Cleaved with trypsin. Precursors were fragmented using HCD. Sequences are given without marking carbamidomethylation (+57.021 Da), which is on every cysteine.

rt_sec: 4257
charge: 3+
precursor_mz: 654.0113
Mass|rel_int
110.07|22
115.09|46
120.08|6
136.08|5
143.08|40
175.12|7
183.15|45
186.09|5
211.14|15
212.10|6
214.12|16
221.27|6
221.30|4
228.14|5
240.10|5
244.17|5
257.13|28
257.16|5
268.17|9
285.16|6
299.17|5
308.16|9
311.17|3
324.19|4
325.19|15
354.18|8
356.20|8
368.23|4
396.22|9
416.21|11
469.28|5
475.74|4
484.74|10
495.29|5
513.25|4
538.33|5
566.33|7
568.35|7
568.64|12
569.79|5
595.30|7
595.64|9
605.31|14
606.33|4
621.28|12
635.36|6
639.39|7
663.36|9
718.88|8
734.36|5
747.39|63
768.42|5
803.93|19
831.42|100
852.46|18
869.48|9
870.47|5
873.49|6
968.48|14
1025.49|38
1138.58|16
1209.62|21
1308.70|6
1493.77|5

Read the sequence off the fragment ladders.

The neutral mass is 1959.012 Da for the 3+ precursor at m/z 654.0113.

Stepping through the y ions from the C-terminus, beginning from water plus a proton (19.018):
y1 175.12: +156.10 = R
y? 621.28: +446.16 = an unassigned stretch
y? 734.36: +113.08 = L/I
y? 831.42: +97.06 = P
y? 968.48: +137.06 = H
y? 1025.49: +57.01 = G
y? 1138.58: +113.09 = L/I
y? 1209.62: +71.04 = A
y? 1308.70: +99.08 = V
y? 1493.77: +185.07 = maybe A + N, or G + Q; order not shown
MH+ minus the last y ion: 466.25 = an unassigned stretch

Beginning at a proton (1.007), read the b ions from the N-terminus:
b? 143.08: +142.07 = a mass that would fit A + A
b? 257.13: +114.05 = N
b? 354.18: +97.05 = P

Joining the ladders at b 354.18 and y 1493.77: 113.08 = L/I

These steps get as far as (142.07 Da)NPL(185.07 Da)VALGHPL(446.16 Da)R, leaving the gaps open. Leu and Ile weigh the same, so both are written L.

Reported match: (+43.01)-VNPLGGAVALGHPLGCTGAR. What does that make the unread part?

Gap 142.07 -> (+43.01)-V (142.074)
Gap 185.07 -> GGA (185.080)
Gap 446.16 -> GC(+57.02)TGA (446.158)
The whole peptide comes to 1959.011 Da, against 1959.012 measured.

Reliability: 0.99
Peak labels: immonium H at 110.07; a1 at 115.09; b1 at 143.08; y1 at 175.12; PL-CO internal at 183.15; GGA internal at 186.09; PL internal at 211.14; NP internal at 212.10; LGG internal at 228.14; b2-NH3 at 240.10; b2 at 257.13; PLG internal at 268.17; GGAV internal at 285.16; LGGA internal at 299.17; NPL internal at 325.19; b3 at 354.18; PLGGA internal at 396.22; y8++ at 416.21; y9-H2O++ at 475.74; y9++ at 484.74; PLGGAV internal at 495.29; y10++ at 513.25; y18+++ at 568.64; y11++ at 569.79; y12++ at 605.31; y6 at 621.28; y15++ at 718.88; y7 at 734.36; y16++ at 747.39; y17++ at 803.93; y8 at 831.42; y18++ at 852.46; y9 at 968.48; y10 at 1025.49; y11 at 1138.58; y12 at 1209.62; y13 at 1308.70; y16 at 1493.77